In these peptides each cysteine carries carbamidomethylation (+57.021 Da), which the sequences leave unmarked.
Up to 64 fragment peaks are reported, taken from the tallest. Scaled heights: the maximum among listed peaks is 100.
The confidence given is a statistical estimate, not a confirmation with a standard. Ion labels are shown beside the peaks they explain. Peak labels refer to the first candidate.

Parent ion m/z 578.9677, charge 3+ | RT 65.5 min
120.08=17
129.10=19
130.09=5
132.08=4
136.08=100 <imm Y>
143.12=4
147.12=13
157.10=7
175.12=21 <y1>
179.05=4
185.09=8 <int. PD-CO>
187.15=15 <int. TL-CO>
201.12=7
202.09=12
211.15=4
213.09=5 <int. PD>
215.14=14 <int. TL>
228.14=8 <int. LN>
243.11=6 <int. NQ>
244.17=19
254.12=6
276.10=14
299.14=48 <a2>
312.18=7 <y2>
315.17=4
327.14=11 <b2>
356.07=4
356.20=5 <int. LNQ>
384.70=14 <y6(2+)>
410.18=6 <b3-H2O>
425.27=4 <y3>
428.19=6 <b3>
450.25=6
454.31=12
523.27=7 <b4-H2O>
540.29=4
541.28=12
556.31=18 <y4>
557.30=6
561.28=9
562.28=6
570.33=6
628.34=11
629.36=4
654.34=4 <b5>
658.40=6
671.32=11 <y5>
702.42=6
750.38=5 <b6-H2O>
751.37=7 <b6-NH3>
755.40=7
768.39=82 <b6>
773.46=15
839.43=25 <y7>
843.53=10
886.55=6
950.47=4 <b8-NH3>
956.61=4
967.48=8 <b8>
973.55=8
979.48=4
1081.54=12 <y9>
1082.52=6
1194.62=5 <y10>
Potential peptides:
* YYTLLNQAPDMLHR (99%)
Chemical formula: C78H119N21O22S
Calculated monoisotopic mass: 1733.8559 Da
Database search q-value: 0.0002
Species: Homo sapiens
Neutral mass: 1733.881 Da
Termini: one end was not made by the enzyme
Order taken from the database: none

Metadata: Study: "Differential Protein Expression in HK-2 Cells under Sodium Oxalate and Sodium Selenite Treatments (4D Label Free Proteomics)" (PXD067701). The origin of the sample is Homo sapiens. Recorded for this sample: strain: HK-2; material: cells. Proteolysis was carried out with trypsin. Acquisition details: instrument Q Exactive, fragmentation HCD.